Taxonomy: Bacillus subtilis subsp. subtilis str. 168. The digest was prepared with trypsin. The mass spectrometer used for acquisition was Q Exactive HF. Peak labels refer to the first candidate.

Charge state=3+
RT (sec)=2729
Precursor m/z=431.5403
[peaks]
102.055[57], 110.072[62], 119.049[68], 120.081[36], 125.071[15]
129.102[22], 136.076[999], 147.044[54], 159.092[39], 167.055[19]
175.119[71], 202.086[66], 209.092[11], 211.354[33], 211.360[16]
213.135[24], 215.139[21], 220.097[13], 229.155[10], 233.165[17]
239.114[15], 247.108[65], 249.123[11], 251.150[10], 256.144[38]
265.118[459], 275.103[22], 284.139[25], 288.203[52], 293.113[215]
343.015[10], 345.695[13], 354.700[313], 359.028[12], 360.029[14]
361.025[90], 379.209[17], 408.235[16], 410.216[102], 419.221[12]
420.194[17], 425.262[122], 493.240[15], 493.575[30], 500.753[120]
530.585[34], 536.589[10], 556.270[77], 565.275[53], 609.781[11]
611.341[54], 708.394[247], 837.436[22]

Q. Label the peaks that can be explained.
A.
  102.055 imm(E)
  110.072 imm(H)
  136.076 imm(Y)
  159.092 imm(W)
  175.119 y1
  213.135 y3++
  251.150 int HL
  256.144 int PW-CO
  265.118 a2
  275.103 b2-H2O
  284.139 int PW
  288.203 y2
  293.113 b2
  354.700 y5++
  408.235 y3-NH3
  410.216 y6-H2O++
  419.221 y6++
  425.262 y3
  500.753 y7++
  556.270 y8-H2O++
  565.275 y8++
  611.341 y4
  708.394 y5
  837.436 y6

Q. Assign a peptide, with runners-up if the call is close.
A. YEYEPWHLR, almost certain, 99%

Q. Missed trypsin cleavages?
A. The peptide contains none.